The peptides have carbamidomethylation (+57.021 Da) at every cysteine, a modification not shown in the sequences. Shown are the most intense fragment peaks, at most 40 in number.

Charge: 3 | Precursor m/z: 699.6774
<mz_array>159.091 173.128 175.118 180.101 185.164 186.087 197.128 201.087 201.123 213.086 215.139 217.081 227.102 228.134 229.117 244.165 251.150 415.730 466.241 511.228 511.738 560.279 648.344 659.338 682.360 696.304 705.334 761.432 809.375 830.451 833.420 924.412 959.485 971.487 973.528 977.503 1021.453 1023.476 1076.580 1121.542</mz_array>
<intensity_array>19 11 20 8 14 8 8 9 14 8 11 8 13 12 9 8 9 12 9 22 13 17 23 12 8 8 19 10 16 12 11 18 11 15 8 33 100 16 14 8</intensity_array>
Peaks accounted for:
175.118  y1 +R
466.241  y3 +QY
696.304  y5 +DD
809.375  y6 +L
924.412  y7 +D
1021.453  y8 +P
511.228  y8(2+)
251.150  b2 +HL
648.344  b6
761.432  b7 +I
977.503  b9 +SE
1076.580  b10 +V
971.487  y17-H2O(2+)
830.451  b8-H2O
415.730  b8-H2O(2+)
959.485  b9-H2O
173.128  internal IS-CO
197.128  internal PV
201.123  internal IS
213.086  internal PD
217.081  internal SE
228.134  internal NI
229.117  internal EV
Candidate: HLPVSNISEVPDLDDQYR (confident, 99%)
Monoisotopic mass: 2096.0174 Da; Precursor error: -3.4 ppm; Bond coverage: 10 of 17; Stretches of unproven order: H1-L2, P3-N6, S8-E9, Q16-Y17

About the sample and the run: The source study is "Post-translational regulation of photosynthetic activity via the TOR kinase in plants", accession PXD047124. Biological source: Nicotiana benthamiana. Experimental condition: material: leaf; treatment: biotin labelling; time: 30 min; extract: streptavidin enrichment of biotinylated proteins. Peptides were produced with trypsin as the protease. The peptide ions were fragmented by HCD; the mass spectrometer was Q Exactive.